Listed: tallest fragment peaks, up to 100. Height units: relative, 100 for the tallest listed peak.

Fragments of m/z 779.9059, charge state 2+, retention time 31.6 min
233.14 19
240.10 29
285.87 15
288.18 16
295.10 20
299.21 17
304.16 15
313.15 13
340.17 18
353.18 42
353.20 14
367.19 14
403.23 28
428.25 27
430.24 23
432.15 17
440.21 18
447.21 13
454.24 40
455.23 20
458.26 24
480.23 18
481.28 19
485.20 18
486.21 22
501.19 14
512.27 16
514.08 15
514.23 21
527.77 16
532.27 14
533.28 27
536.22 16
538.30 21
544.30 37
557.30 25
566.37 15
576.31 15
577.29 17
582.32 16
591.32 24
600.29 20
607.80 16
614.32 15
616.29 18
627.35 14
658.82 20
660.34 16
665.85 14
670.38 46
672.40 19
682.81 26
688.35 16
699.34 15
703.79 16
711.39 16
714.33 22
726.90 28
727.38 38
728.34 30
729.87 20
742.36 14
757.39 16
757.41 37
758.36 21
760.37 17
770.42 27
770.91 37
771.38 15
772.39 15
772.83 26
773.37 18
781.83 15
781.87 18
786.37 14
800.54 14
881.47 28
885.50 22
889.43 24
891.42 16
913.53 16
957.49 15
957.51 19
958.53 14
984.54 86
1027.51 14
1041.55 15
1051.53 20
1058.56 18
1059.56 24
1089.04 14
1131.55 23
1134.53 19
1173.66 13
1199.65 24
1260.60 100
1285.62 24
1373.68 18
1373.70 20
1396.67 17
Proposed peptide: (cam)-KLEELELDEQQK (likely, 65%); or K(cam)LEELELDEQQK (long shot, 20%)
From protein: Dual specificity mitogen-activated protein kinase kinase 2 (MAP2K2, P36507); Observed mass: 1557.797 Da
Peak assignments (top candidate): 403.23 is y(3), 532.27 is y(4), 760.37 is y(6), 889.43 is y(7), 1131.55 is y(9), 1260.60 is y(10), 1373.68 is y(11), 299.21 is b(2), 428.25 is b(3), 557.30 is b(4), 670.38 is b(5), 1027.51 is b(8), 742.36 is y(6)-H2O, 770.91 is parent-H2O++, 771.38 is parent-NH3++

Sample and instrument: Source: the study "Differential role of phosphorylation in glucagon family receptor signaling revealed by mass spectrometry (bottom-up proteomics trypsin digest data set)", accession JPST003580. Source organism: Homo sapiens. The peptides come from proteins digested with trypsin.